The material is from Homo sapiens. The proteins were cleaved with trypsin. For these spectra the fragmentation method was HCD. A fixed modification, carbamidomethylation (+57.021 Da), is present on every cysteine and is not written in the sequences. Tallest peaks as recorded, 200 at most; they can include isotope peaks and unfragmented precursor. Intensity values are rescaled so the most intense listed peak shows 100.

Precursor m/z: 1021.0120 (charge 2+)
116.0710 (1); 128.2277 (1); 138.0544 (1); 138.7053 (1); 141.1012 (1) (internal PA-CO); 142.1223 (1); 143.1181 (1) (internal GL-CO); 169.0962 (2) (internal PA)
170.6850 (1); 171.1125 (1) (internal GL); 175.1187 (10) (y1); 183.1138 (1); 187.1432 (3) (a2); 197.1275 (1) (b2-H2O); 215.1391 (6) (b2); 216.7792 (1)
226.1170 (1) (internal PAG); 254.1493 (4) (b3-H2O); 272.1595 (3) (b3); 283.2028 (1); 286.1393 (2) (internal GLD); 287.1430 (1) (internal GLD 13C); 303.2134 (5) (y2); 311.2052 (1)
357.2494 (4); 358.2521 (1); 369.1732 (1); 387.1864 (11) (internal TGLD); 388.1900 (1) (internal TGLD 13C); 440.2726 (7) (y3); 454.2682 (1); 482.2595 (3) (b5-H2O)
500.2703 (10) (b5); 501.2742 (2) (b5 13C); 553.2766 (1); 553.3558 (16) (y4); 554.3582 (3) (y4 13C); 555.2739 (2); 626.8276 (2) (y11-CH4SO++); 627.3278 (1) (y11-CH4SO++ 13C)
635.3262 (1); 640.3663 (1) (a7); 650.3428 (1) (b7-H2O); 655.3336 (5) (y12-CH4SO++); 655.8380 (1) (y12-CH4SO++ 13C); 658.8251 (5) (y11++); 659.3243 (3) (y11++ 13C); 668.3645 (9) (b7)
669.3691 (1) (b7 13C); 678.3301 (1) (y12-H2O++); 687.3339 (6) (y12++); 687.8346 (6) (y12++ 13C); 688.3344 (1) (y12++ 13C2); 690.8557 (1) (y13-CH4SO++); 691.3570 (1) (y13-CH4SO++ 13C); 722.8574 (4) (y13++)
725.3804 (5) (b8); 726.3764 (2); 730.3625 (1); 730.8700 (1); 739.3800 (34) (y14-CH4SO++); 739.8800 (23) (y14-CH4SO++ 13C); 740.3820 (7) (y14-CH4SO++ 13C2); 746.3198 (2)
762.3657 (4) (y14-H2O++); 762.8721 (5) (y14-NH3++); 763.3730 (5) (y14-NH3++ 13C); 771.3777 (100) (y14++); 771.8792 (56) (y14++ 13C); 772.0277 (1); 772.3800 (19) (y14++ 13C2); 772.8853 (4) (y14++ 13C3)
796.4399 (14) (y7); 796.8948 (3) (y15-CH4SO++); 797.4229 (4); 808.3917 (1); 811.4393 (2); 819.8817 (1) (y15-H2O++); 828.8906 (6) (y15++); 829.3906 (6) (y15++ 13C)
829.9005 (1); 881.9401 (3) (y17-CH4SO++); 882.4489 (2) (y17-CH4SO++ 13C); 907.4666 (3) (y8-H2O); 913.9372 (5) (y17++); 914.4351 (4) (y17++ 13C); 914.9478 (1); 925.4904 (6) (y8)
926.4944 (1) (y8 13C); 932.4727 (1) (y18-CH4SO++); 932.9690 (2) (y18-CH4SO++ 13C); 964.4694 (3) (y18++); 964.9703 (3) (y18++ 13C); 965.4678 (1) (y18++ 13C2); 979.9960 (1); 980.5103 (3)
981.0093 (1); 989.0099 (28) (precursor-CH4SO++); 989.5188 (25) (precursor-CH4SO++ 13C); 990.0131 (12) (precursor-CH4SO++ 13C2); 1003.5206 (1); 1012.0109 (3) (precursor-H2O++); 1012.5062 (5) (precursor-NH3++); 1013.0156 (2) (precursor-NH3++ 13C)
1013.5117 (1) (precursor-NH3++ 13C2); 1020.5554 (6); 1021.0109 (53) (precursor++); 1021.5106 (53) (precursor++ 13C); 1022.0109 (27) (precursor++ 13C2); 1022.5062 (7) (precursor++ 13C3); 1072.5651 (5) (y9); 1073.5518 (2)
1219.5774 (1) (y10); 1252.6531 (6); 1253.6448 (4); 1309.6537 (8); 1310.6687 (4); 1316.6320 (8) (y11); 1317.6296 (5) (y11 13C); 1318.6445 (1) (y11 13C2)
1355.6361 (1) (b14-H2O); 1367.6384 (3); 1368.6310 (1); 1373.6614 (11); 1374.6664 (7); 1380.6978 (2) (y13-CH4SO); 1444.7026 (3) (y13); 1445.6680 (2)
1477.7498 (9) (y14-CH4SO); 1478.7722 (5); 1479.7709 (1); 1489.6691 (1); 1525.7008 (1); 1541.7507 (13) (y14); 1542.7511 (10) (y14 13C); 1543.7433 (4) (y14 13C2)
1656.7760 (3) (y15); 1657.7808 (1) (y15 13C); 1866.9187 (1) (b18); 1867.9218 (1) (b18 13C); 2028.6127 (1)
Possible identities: {"ITGLDPAGPM[Oxidation]FEGADIHKR": "almost certain, 99%"}
Monoisotopic mass: 2040.0099 Da
Species: Homo sapiens
Precursor neutral mass: 2040.009 Da